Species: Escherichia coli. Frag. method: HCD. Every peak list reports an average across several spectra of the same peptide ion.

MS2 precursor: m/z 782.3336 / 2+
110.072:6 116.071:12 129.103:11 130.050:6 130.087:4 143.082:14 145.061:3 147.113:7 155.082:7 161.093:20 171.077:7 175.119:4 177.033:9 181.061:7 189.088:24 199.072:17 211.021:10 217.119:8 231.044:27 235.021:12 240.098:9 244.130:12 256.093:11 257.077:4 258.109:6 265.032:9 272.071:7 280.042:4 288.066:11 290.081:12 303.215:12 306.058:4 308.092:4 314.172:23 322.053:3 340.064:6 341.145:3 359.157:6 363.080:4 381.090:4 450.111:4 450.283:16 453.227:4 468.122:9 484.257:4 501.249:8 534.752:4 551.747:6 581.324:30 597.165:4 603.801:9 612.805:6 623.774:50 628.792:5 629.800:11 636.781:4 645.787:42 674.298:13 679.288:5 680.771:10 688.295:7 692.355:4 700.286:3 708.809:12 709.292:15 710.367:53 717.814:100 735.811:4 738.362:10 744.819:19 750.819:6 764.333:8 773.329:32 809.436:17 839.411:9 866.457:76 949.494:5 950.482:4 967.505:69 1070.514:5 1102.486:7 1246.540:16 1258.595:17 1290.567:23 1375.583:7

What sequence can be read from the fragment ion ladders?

Precursor at m/z 782.3336 and 2+, hence neutral mass 1562.653 Da.

y series, C-terminal end first, starting from the mass of water plus a proton (19.018):
y1 147.113: +128.095 = K
y2 303.215: +156.102 = R
y3 450.283: +147.068 = F
y4 581.324: +131.041 = M
y5 710.367: +129.043 = E
y6 809.436: +99.069 = V
y7 866.457: +57.021 = G
y8 967.505: +101.048 = T
y9 1375.583: +408.078 = C(+305.07)
Beyond the last y ion, up to the whole peptide (MH+): 188.08 = a mass that would fit G + M, or S + T

We read the b series from the N-terminus, starting from a proton (1.007):
b2 189.088: +188.081 = a mass that would fit G + M, or S + T
b3 597.165: +408.077 = C(+305.07)

These steps get as far as [188.081]C[Glutathione]TGVEMFRK, leaving the gaps open.

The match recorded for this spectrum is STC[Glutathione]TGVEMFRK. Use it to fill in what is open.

188.081: ST, 188.080 by calculation
The peptide's calculated mass is 1562.653 Da.

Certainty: 0.99
Identified fragments: y1-18 = 129.103 | y1-17 = 130.087 | y1 = 147.113 | a2 = 161.093 | b2-18 = 171.077 | b2 = 189.088 | y2 = 303.215 | y3 = 450.283 | y8^2 = 484.257 | y4 = 581.324 | b3 = 597.165 | y9-18^2 = 679.288 | y9^2 = 688.295 | y5-18 = 692.355 | y5 = 710.367 | precursor-18^2 = 773.329 | y6 = 809.436 | y7 = 866.457 | y8-18 = 949.494 | y8-17 = 950.482 | y8 = 967.505 | y9 = 1375.583